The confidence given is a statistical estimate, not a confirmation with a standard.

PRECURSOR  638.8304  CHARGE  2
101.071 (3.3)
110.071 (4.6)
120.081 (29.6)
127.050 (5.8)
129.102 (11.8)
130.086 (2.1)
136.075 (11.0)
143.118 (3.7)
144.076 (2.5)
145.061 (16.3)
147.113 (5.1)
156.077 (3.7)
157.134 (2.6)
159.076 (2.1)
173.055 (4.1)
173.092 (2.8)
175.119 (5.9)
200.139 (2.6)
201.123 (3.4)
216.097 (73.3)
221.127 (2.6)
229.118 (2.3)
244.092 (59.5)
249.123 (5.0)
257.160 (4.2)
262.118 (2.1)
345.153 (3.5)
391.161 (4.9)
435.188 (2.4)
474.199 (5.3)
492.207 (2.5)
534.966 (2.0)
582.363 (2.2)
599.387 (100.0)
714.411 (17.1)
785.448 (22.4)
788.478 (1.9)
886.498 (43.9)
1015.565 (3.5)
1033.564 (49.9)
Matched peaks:
mz,ion
175.12,y1 +R
599.39,y5
714.41,y6 +D
785.45,y7 +A
886.50,y8 +T
1033.56,y9 +F
173.06,b1 +(+57.02)-D
244.09,b2 +A
391.16,b3 +F
492.21,b4 +T
582.36,y5-NH3
474.20,b4-H2O
145.06,a1
216.10,a2
173.09,int. TA
221.13,int. FT-CO
249.12,int. FT
435.19,int. FTAD
120.08,Imm-F
Matches:
1. (+57.02)-DAFTADPTLLR - 0.50
2. D(+57.02)AFTADPTLLR - 0.40
Positional isomers that this scan does not fully resolve.
Observed mass: 1275.646 Da

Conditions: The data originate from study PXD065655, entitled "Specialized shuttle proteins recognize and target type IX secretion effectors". Sample from Flavobacterium johnsoniae. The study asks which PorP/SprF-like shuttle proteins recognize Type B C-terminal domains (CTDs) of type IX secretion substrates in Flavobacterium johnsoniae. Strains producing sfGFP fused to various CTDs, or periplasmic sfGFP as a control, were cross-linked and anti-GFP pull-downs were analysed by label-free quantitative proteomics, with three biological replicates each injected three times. The proteins were cleaved with trypsin. Acquisition was done on Q Exactive Plus. Fragment peaks have been charge-reduced to 1+ wherever their charge could be determined.